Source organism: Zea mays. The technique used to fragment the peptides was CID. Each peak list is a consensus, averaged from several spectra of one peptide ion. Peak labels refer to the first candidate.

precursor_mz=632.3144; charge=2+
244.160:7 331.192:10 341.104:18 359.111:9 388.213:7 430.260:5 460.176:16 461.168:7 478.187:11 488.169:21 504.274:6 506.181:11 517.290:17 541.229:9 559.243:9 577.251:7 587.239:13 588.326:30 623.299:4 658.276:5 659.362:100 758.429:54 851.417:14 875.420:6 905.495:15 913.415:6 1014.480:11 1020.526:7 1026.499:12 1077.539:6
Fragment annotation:
* 659.36 = y(7)
* 758.43 = y(8)
* 588.33 = y(6)
* 488.17 = b(5)-H2O
* 341.10 = b(4)-H2O
* 517.29 = y(5)
* 905.50 = y(9)
* 587.24 = b(6)-H2O
* 478.19 = a(5)
* 506.18 = b(5)
* 331.19 = y(3)
* 359.11 = b(4)
* 244.16 = y(2)
* 1020.53 = y(10)
* 1077.54 = y(11)
* 658.28 = b(7)-H2O
* 430.26 = y(4)
* 623.30 = prec-H2O 2+
Putative peptide: EGGDFVAASVSPK
Conf.: almost certain
PTMs: none; Monoisotopic mass: 1262.6143 Da; Intensity explained: 76%; Residues whose order the peaks leave open: E1-G2, P12-K13